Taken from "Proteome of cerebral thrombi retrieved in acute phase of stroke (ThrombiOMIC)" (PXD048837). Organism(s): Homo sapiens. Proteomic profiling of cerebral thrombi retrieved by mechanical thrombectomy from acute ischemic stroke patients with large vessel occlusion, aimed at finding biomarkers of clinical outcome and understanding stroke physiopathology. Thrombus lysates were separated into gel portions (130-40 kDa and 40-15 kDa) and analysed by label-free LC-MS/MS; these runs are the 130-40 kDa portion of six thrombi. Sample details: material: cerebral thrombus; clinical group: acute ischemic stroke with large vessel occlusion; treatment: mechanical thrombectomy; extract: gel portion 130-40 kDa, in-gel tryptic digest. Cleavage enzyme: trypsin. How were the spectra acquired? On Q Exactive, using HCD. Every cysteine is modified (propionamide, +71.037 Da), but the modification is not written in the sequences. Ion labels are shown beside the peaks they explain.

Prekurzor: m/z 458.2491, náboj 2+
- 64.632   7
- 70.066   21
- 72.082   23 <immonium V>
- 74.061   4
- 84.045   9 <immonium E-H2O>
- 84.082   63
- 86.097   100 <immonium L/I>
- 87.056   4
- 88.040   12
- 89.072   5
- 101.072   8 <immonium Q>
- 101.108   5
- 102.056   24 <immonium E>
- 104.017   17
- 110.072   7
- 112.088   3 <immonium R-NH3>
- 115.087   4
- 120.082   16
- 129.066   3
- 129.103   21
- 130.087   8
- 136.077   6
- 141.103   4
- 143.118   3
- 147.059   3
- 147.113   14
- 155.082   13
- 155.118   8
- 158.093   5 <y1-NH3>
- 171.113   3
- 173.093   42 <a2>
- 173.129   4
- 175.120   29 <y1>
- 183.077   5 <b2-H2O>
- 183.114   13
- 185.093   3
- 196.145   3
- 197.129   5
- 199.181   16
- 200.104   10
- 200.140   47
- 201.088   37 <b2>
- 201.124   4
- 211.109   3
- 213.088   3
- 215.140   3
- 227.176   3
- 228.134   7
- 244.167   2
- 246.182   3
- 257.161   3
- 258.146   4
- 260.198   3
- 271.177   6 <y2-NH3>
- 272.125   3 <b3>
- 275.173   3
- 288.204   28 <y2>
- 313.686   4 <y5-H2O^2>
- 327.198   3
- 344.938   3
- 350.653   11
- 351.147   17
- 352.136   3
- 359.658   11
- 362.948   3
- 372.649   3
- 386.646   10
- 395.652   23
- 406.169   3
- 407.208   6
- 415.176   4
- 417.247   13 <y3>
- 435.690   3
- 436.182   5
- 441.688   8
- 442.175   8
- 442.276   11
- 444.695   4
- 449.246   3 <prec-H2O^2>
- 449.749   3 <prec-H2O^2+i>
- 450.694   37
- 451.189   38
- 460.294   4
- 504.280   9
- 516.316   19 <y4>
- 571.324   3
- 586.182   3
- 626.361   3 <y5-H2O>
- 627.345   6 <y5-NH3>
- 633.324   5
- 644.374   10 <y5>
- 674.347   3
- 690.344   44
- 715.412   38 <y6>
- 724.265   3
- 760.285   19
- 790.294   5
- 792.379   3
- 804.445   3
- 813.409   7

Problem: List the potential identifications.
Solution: AEAQVELR
Confidence in the match: almost certain

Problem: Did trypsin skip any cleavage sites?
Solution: No missed cleavages.

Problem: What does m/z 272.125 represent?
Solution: Identity of m/z 272.125: b3 - the first 3 residues (AEA), charge 1+.

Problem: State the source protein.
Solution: Integrin alpha-IIb (ITGA2B, P08514), residues 775 to 782.

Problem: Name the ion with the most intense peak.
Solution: The peak at m/z 86.097 comes from immonium L/I, that is, the immonium ion of leucine or isoleucine.